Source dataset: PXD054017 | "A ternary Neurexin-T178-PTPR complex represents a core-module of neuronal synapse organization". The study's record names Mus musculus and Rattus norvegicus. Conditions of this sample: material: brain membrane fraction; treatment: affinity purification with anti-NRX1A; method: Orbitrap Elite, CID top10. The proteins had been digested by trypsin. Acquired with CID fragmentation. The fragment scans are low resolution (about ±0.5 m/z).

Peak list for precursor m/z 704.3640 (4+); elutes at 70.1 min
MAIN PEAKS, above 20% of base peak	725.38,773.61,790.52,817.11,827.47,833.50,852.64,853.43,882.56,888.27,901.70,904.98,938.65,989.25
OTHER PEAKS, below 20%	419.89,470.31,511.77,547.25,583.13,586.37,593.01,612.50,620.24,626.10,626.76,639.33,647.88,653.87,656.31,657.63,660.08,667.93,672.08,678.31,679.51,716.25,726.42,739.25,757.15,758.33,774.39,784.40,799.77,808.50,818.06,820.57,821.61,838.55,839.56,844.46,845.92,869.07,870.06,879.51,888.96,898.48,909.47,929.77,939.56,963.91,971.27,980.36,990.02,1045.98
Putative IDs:
#1 VRDGIAIITTAASDM[Oxidation]LSEHSFIPEPK - 99%
Modified residues: oxidation on M15
Chemical formula: C123H200N32O41S
Theoretical neutral mass: 2813.4269 Da
Precursor error: -0.0 ppm
Intensity explained: 33%
Bond coverage: 7 of 25
Neutral mass: 2813.427 Da
Stretches of unproven order: V1-I7, D14-K26
Fragment ions:
ion	m/z
b(8)^2+	419.89
y(4) or b(9)^2+	470.31
b(7)	725.38
b(7) M+1	726.42
y(13)^2+	773.61
y(14)^2+	817.11
b(8)-18	820.57
b(8)	838.55
y(15)^2+	852.64
y(16)^2+	888.27
y(17)^2+	938.65
y(18)^2+	989.25